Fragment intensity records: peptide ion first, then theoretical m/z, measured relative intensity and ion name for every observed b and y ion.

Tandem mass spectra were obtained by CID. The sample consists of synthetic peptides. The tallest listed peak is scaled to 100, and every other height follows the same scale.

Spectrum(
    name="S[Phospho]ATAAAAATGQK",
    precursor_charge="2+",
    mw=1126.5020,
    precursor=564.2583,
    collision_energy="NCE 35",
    mz=[239.043, 275.171, 332.193, 340.090, 411.128, 433.241, 445.241, 482.165, 504.278, 553.202, 575.315, 624.239, 646.352, 695.276, 717.389, 788.426, 796.324, 889.474, 981.404],
    intensity=[5, 2, 27, 24, 13, 38, 6, 41, 44, 12, 74, 5, 100, 6, 69, 48, 8, 10, 8],
    ion=["b2", "y2", "y3", "b3", "b4", "y4", "y10²⁺", "b5", "y5", "b6", "y6", "b7", "y7", "b8", "y8", "y9", "b9", "y10", "b11"]
)

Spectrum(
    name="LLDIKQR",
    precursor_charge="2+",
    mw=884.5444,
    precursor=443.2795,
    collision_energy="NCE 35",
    mz=[175.119, 227.175, 272.682, 303.178, 330.195, 342.202, 386.737, 431.272, 455.286, 544.357, 659.383, 711.440, 772.468],
    intensity=[100, 14, 15, 12, 43, 24, 31, 29, 3, 26, 61, 1, 3],
    ion=["y1", "b2", "y4²⁺", "y2", "y5²⁺", "b3", "y6²⁺", "y3", "b4", "y4", "y5", "b6", "y6"]
)

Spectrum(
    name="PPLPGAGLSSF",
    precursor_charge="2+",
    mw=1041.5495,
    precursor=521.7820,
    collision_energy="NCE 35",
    mz=[166.086, 195.113, 253.118, 308.197, 340.150, 405.250, 453.234, 462.271, 510.256, 533.308, 581.293, 590.330, 638.314, 703.414, 735.367, 790.446, 877.478, 945.504],
    intensity=[31, 2, 26, 73, 29, 3, 5, 7, 36, 56, 3, 6, 2, 56, 100, 42, 68, 2],
    ion=["y1", "b2", "y2", "b3", "y3", "b4", "y4", "b5", "y5", "b6", "y6", "b7", "y7", "b8", "y8", "b9", "b10", "y10"]
)

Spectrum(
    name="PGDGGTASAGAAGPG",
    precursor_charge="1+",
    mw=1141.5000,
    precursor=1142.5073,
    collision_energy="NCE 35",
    mz=[384.151, 429.209, 485.199, 500.246, 556.236, 587.278, 643.268, 658.315, 714.305, 759.363, 771.327, 816.385, 842.364, 873.406, 970.422, 988.433, 1045.454, 1067.475],
    intensity=[7, 4, 17, 11, 21, 49, 16, 32, 38, 5, 18, 9, 100, 42, 22, 46, 39, 8],
    ion=["b5", "y6", "b6", "y7", "b7", "y8", "b8", "y9", "b9", "y10", "b10", "y11", "b11", "y12", "b13", "y13", "y14", "b14"]
)

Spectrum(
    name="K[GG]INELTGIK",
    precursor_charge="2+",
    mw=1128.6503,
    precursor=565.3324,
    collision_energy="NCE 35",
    mz=[260.197, 317.218, 356.229, 356.703, 418.266, 435.738, 444.263, 470.272, 531.350, 599.315, 660.393, 712.399, 774.436, 813.446, 870.468, 887.520, 983.552],
    intensity=[1, 10, 32, 3, 17, 1, 5, 7, 12, 4, 11, 7, 100, 7, 6, 7, 15],
    ion=["y2", "y3", "b2", "b5²⁺", "y4", "b7²⁺", "y8²⁺", "b3", "y5", "b4", "y6", "b5", "y7", "b6", "b7", "y8", "b8"]
)

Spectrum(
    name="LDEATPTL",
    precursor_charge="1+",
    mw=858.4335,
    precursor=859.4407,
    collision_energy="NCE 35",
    mz=[330.202, 358.161, 429.198, 431.250, 502.287, 530.246, 627.298, 631.330, 728.346, 746.357],
    intensity=[97, 5, 4, 24, 13, 100, 7, 81, 39, 9],
    ion=["y3", "b3", "b4", "y4", "y5", "b5", "b6", "y6", "b7", "y7"]
)